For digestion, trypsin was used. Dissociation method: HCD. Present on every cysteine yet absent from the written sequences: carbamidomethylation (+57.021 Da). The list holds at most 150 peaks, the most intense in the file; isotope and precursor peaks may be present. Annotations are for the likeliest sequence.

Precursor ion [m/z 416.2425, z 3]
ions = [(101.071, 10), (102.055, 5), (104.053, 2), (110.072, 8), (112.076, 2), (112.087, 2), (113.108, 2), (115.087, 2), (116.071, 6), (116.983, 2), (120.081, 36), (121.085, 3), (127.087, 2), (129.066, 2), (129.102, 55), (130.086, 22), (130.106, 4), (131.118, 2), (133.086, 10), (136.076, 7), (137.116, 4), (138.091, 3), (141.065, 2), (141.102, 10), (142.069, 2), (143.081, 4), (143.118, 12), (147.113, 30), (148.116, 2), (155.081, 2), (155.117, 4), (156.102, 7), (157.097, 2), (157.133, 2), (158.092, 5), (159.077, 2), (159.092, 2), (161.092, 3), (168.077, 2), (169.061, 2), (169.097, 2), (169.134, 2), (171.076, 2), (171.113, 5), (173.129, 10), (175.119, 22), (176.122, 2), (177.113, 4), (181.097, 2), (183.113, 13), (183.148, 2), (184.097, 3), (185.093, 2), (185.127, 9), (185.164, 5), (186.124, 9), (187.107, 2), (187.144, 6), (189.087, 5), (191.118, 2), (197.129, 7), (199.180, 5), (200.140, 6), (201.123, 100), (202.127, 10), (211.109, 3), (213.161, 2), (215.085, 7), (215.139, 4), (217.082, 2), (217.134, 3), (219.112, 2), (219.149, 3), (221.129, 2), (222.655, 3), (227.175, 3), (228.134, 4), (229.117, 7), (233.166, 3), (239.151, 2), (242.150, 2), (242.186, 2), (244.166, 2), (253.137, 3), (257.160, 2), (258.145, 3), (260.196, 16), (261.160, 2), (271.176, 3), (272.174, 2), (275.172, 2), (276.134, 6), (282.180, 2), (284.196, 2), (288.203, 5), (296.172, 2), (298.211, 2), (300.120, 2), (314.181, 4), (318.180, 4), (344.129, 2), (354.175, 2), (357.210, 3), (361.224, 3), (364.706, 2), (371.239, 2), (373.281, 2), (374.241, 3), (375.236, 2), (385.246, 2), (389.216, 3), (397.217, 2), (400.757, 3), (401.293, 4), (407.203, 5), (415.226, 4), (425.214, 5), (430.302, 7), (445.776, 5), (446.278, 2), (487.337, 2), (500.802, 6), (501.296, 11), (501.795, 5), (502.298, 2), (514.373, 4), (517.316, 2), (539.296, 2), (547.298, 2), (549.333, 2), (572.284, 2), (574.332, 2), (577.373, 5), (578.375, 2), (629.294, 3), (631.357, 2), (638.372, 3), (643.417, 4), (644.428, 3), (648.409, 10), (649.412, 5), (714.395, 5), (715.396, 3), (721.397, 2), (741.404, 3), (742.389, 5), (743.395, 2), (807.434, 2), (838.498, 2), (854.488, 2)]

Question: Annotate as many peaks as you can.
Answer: y1 = 147.113, y2 = 260.196, y3 = 373.281, y3(2+) = 187.144, y4 = 430.302, y5 = 577.373, y6 = 648.409, y9(2+) = 445.776, b2 = 229.117, y1-H2O = 129.102, y1-NH3 = 130.086, y2-H2O = 242.186, y10-NH3(2+) = 501.296, b2-H2O = 211.109, a2 = 201.123, int. GKA = 257.160, int. AFG = 276.134, int. GLL = 284.196, int. GGKA = 314.181, int. FGL = 318.180, int. AFGL = 389.216, immonium Q = 101.071, immonium F = 120.081, immonium F+i = 121.085, y1-H2O+i = 130.106, y1+i = 148.116, a2+i = 202.127, y9(2+)+i = 446.278, y10-NH3(2+)+i = 501.795, y10-NH3(2+)+2i = 502.298, y5+i = 578.375, y6+i = 649.412

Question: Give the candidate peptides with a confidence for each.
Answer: DLQGGKAFGLLK
ID confidence: 99%
Also possible: none in contention

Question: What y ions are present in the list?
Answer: y1, y2, y3, y4, y5, y6 and y9.

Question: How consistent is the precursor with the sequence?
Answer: The theoretical value, m/z 416.2433, yields a relative error of -2.0 ppm.

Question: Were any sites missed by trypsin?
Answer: 1, namely after K6.